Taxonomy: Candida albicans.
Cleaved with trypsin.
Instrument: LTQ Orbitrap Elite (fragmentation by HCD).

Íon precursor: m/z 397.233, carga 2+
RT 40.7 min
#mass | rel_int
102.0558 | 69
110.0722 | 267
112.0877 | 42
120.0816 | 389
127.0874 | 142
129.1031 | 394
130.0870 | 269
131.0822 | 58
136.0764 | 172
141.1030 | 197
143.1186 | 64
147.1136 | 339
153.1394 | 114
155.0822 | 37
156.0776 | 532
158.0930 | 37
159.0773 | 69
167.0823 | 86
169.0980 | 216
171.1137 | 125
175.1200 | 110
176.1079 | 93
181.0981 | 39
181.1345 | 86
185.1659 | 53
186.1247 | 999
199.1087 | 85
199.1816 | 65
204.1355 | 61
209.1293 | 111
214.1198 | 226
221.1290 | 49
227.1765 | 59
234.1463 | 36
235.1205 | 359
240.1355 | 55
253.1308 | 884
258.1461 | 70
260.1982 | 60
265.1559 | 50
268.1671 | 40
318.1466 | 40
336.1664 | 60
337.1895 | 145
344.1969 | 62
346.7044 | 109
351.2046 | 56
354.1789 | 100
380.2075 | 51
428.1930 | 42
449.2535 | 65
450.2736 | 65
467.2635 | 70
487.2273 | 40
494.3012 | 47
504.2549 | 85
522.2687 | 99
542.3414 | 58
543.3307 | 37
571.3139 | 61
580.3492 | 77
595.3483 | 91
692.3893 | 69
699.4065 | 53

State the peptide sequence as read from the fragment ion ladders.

Converting the precursor at m/z 397.233 (2+) to neutral mass gives 792.451 Da.

y series (read from the C-terminus; start 19.018, water plus a proton):
y1 156.0776: +137.0598 = H
y2 253.1308: +97.0532 = P
y3 354.1789: +101.0481 = T
y4 467.2635: +113.0846 = L/I
y5 580.3492: +113.0857 = L/I
The last y ion falls 213.11 short of MH+, which corresponds to a gap that may be G + R, or N + V (this step gives no order)

Sequence with mass gaps: [213.11 Da]LLTPH. Read L as L or I.

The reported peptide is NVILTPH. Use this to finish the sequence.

NV weighs 213.111, for the gap of 213.11.
Its calculated mass is 792.449 Da, and the precursor gives 792.451.

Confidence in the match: secure
Peaks accounted for:
mz,ion
186.1247,a2
253.1308,y2
156.0776,y1
235.1205,y2-18
110.0722,Imm-H
214.1198,b2
354.1789,y3
580.3492,y5
467.2635,y4
449.2535,y4-18
336.1664,y3-18